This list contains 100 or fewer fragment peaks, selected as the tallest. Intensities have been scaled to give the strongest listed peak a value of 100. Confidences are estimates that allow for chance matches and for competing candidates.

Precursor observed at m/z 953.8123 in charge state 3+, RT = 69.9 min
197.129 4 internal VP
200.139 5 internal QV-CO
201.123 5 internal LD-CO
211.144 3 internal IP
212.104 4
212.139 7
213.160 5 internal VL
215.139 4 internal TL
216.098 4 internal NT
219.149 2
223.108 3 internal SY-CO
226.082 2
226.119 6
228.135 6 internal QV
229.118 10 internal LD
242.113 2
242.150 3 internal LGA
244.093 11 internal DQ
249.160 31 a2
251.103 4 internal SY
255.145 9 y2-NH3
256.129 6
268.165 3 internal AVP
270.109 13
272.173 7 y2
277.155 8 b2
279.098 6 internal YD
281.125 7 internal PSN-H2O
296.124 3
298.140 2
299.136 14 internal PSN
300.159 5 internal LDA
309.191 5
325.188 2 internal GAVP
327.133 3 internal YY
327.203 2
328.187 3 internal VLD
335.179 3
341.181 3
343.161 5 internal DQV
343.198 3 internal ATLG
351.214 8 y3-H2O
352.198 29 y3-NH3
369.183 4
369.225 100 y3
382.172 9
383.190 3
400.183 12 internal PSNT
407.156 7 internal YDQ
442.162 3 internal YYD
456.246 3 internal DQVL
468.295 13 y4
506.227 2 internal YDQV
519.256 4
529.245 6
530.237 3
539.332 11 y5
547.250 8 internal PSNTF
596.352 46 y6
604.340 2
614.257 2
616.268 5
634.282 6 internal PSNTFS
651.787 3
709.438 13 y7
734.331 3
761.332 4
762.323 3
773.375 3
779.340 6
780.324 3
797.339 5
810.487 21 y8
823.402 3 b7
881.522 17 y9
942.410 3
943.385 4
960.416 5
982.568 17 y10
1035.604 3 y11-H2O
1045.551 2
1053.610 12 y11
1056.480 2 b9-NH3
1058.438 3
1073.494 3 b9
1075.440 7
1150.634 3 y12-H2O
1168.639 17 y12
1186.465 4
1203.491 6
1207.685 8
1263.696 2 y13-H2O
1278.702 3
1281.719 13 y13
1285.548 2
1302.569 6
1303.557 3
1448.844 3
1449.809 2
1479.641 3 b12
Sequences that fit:
1) YIPSNTFSYYDQVLDATATLGAVPPR (confident, 99%)
Mods: none
Chemical formula: C131H195N31O41
Error: +0.8 ppm
Intensity explained: 74%
Stretches of unproven order: Y1-I2, P3-F7, S8-Y9, Y10-Q12, P25-R26

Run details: Digestion: trypsin. Fragmentation = HCD.